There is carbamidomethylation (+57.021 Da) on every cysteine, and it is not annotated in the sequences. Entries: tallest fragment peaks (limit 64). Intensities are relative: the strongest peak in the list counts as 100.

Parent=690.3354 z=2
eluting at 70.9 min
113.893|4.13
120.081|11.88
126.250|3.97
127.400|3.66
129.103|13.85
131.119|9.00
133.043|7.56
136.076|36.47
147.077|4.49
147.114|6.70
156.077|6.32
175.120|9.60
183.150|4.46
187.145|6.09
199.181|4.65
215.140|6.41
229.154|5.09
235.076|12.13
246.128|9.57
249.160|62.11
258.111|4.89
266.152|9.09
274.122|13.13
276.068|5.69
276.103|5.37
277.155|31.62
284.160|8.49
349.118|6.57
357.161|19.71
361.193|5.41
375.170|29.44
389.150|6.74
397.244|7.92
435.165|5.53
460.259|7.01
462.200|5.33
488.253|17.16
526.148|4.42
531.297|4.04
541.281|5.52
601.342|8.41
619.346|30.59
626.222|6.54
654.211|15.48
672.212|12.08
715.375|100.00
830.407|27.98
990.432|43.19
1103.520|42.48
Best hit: YILCDPSIQDR
P(correct): 0.99
Mods: only the fixed ones
Molecular formula: C59H94N16O20S
Monoisotopic mass: 1378.6551 Da
Precursor mass error: +0.8 ppm
Matched intensity: 56%
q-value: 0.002
Taxon: Danio rerio
Precursor neutral mass: 1378.656 Da
Termini: one end was not made by the enzyme
Residues the ladder does not order: Y1-I2, P6-S7, I8-D10
What each peak is:
113.893|4.13 <?>
120.081|11.88 <?>
126.250|3.97 <?>
127.400|3.66 <?>
129.103|13.85 <?>
131.119|9.00 <?>
133.043|7.56 <imm C(cam)>
136.076|36.47 <imm Y>
147.077|4.49 <?>
147.114|6.70 <?>
156.077|6.32 <?>
175.120|9.60 <y1>
183.150|4.46 <?>
187.145|6.09 <?>
199.181|4.65 <?>
215.140|6.41 <?>
229.154|5.09 <?>
235.076|12.13 <?>
246.128|9.57 <int LC-CO>
249.160|62.11 <a2>
258.111|4.89 <?>
266.152|9.09 <?>
274.122|13.13 <int LC>
276.068|5.69 <int CD>
276.103|5.37 <?>
277.155|31.62 <b2>
284.160|8.49 <?>
349.118|6.57 <?>
357.161|19.71 <?>
361.193|5.41 <?>
375.170|29.44 <?>
389.150|6.74 <int LCD>
397.244|7.92 <?>
435.165|5.53 <?>
460.259|7.01 <?>
462.200|5.33 <?>
488.253|17.16 <?>
526.148|4.42 <?>
531.297|4.04 <y4>
541.281|5.52 <?>
601.342|8.41 <?>
619.346|30.59 <?>
626.222|6.54 <?>
654.211|15.48 <?>
672.212|12.08 <?>
715.375|100.00 <y6>
830.407|27.98 <y7>
990.432|43.19 <y8>
1103.520|42.48 <y9>

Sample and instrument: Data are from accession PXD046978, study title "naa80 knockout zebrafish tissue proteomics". The sample derives from Danio rerio. Tissue lysis in NP-40 buffer, reduction/alkylation, protein aggregation capture on magnetic beads, trypsin/LysC digestion, C18 desalting; nanoLC 50 cm C18, 195 min gradient, Orbitrap Exploris 480 DDA Top15 HCD. The sample: material: gut; genotype: wild type. Digestion of the proteins employed trypsin. Instrument: Orbitrap Exploris 480; fragmentation: HCD.